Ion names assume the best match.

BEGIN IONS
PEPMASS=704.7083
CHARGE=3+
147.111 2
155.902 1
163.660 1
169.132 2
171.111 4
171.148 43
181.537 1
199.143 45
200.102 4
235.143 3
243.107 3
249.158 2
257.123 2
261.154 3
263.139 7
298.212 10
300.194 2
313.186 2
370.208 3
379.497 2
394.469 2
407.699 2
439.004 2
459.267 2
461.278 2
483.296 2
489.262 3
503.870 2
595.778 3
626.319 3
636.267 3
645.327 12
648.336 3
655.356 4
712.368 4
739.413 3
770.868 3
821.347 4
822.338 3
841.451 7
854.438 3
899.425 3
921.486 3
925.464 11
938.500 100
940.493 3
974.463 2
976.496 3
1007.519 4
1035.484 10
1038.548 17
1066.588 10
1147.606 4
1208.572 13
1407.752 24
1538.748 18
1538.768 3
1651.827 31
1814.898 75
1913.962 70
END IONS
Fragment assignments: 459.267 y_4, 645.327 y_6, 841.451 y_8, 938.500 y_9, 1066.588 y_10, 712.368 y_13 2+, 1538.748 y_14, 1651.827 y_15, 1814.898 y_16, 1913.962 y_17, 199.143 b_2, 298.212 b_3, 461.278 b_4, 921.486 y_9-NH3, 899.425 y_16-NH3 2+, 171.148 a_2, 171.111 internal GL, 235.143 internal VY-CO, 243.107 internal NQ, 263.139 internal VY
Match: VVVYLDDNQKPPVGEGLNR
Estimated probability: 0.99
PTMs: none; Calculated mass: 2111.1011 Da; Intensity explained: 73%; Backbone bonds with an ion: 10 of 18; Source protein: Nuclear pore complex protein Nup98-Nup96 (NUP98, P52948); Observed mass: 2111.103 Da; Cleavage: one end was not made by the enzyme; Stretches of unproven order: D7-Q9, P12-V13, G14-E15, G16-R19

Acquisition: Sample origin: Homo sapiens. The sample: strain: HCT116; material: cells; treatment: doxorubicin and biotin; dose: doxorubicin 1 µM; biotin 50 µM; time: 24 h; medium: McCoy's 5A with dialyzed FBS; extract: streptavidin enrichment of biotinylated proteins. Proteolysis: trypsin. MS instrument: Q Exactive. Multiply charged fragments may be listed at their singly charged m/z, since the data were charge-deconvoluted.